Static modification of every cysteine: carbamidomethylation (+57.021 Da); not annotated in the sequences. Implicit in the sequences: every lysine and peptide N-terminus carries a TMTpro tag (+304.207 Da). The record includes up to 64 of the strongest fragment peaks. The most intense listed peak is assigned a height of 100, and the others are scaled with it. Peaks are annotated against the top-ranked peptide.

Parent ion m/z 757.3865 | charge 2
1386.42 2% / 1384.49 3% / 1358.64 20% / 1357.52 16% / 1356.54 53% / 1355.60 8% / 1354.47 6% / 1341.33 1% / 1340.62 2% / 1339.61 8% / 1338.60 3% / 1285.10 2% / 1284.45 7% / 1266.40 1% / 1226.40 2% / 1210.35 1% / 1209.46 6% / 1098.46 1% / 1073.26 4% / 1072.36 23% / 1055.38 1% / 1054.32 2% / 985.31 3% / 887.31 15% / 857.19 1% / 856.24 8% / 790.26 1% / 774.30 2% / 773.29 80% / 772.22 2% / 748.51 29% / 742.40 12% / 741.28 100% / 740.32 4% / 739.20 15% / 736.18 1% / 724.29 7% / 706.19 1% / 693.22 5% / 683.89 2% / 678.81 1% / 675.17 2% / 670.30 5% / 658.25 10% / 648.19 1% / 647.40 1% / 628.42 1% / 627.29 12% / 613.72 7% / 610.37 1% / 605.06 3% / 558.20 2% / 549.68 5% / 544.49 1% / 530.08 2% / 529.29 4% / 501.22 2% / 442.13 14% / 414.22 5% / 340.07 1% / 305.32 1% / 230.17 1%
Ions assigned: 627.29 y(5) | 741.28 y(6) | 856.24 y(7) | 985.31 y(8) | 1072.36 y(9) | 442.13 b(1) | 529.29 b(2) | 658.25 b(3) | 773.29 b(4) | 887.31 b(5) | 1098.46 b(7) | 549.68 b(7)++ | 1226.40 b(8) | 613.72 b(8)++ | 1339.61 b(9) | 670.30 b(9)++ | 724.29 y(6)-NH3 | 1209.46 b(8)-NH3 | 414.22 a(1) | 501.22 a(2) | 748.51 parent-H2O++ | 628.42 y(5) isotope | 742.40 y(6) isotope | 774.30 b(4) isotope | 857.19 y(7) isotope | 1073.26 y(9) isotope | 1210.35 b(8)-NH3 isotope | 1340.62 b(9) isotope
What it could be:
- HSEDNPNQIR (high, 99%)
Modified residues: only the fixed ones
Calculated monoisotopic mass: 1512.7606 Da
Error: -1.4 ppm
Cleavages seen: 8 of 9
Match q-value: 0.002
Source protein: Dystrophin (DMD, P11532)
Position in protein: 1315-1324
Organism: Homo sapiens
Stretches of unproven order: P6-N7

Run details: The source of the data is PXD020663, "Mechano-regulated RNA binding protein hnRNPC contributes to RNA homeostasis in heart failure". Sample species: Homo sapiens. Proteins were digested with trypsin. Tandem mass spectra were obtained on Orbitrap Fusion Lumos by means of CID fragmentation. Expect fragment mass errors of up to 0.5 m/z.